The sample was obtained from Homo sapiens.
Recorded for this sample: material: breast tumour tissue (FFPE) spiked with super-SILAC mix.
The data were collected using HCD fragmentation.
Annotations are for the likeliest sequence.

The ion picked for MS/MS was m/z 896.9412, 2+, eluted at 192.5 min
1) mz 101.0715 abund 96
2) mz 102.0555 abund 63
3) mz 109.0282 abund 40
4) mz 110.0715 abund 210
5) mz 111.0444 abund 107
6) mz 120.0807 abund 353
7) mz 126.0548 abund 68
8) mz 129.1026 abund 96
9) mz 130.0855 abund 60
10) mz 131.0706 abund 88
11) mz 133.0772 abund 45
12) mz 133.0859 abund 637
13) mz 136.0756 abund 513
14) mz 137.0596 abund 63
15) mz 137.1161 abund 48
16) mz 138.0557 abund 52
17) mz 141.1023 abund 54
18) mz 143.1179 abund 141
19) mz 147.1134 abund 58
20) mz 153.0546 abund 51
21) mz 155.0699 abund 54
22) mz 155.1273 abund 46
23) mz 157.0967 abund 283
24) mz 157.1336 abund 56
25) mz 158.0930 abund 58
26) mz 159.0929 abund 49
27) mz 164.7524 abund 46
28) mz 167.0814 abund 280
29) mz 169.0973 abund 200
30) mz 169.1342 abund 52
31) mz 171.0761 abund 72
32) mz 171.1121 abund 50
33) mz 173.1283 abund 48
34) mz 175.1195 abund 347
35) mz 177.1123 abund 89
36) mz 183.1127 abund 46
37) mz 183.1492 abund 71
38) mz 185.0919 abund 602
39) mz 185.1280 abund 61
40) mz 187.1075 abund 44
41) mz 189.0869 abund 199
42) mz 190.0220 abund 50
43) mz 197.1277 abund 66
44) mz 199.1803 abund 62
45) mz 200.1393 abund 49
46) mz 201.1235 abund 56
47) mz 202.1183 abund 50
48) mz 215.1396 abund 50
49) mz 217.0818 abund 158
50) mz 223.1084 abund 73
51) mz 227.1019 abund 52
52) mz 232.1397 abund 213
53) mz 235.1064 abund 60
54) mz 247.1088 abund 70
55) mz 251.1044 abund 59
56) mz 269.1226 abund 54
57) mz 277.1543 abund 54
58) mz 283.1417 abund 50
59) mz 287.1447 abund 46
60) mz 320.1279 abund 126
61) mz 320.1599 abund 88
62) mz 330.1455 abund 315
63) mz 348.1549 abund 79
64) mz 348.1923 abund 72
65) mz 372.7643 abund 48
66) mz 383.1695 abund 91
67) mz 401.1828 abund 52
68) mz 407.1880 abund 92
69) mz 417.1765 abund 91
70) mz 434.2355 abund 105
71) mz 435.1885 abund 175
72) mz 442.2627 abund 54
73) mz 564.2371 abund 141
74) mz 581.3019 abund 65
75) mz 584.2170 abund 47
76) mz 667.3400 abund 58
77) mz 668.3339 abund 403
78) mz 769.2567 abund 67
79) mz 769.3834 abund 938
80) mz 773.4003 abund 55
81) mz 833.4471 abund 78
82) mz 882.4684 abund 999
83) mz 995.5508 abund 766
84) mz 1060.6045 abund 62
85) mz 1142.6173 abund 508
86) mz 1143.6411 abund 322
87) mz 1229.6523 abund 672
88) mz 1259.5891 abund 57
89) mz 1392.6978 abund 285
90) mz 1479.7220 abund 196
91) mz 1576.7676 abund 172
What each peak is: immonium E = 102.0555; immonium F = 120.0807; immonium Y = 136.0756; int(PS-CO) = 157.0967; y1-NH3 = 158.0930; int(PS-H2O) = 167.0814; y1 = 175.1195; int(PS) = 185.0919; a2 = 189.0869; int(LT-H2O) = 197.1277; int(LT) = 215.1396; b2 = 217.0818; int(SY-CO) = 223.1084; int(EP) = 227.1019; y2 = 232.1397; int(SF) = 235.1064; int(SY) = 251.1044; int(PSY-H2O) = 330.1455; int(PSY) = 348.1549; int(SFL) = 348.1923; y4 = 434.2355; int(PSYS) = 435.1885; b5 = 564.2371; y5 = 581.3019; y6 = 668.3339; y7 = 769.3834; y8 = 882.4684; y9 = 995.5508; y10 = 1142.6173; y11 = 1229.6523; y12 = 1392.6978
Possible sequences:
1. SEPSYSFLLTSFTTGR [99%]
Precursor error: -0.0 ppm | Intensity explained: 63% | Bond coverage: 12 of 15 | Protein's organism: Homo sapiens | Neutral mass: 1791.868 Da | Residues the ladder does not order: S1-E2, P3-S4